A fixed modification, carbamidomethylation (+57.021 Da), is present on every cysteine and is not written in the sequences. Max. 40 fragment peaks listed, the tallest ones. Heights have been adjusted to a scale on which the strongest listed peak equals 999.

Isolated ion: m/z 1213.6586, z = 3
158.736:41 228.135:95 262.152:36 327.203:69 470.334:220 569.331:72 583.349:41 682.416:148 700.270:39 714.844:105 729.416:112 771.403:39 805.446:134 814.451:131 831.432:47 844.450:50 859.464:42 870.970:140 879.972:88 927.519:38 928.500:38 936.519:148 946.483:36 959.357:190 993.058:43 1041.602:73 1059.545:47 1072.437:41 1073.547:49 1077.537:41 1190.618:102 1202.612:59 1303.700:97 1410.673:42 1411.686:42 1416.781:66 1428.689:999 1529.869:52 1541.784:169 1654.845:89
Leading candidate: VQVLELPYVKEELSMLILLPEETQDGSDPLLK
Confidence: 0.99
Next best: none found
Modifications: none | Precursor error: +3.4 ppm | Cleavages seen: 15 of 31
Fragment annotation: y4 = 470.33; y7 = 729.42; y8 = 844.45; y10 = 1073.55; y13 = 1428.69; y13++ = 714.84; y14 = 1541.78; y15 = 1654.85; b2 = 228.14; b3 = 327.20; b5 = 569.33; b6 = 682.42; b9 = 1041.60; b14++ = 814.45; b15++ = 879.97; b16++ = 936.52; b17++ = 993.06; y13-H2O = 1410.67; b14-H2O++ = 805.45; b15-H2O++ = 870.97; y13-H2O M+1 = 1411.69

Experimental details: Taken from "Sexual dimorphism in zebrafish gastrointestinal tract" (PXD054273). Material from Danio rerio was analysed. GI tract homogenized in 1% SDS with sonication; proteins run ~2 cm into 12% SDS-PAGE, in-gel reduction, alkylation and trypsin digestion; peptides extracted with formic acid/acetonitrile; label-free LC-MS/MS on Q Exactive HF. Conditions of this sample: material: gastrointestinal tract. The proteins underwent trypsin digestion. Spectra were acquired by HCD fragmentation; the instrument was Q Exactive HF.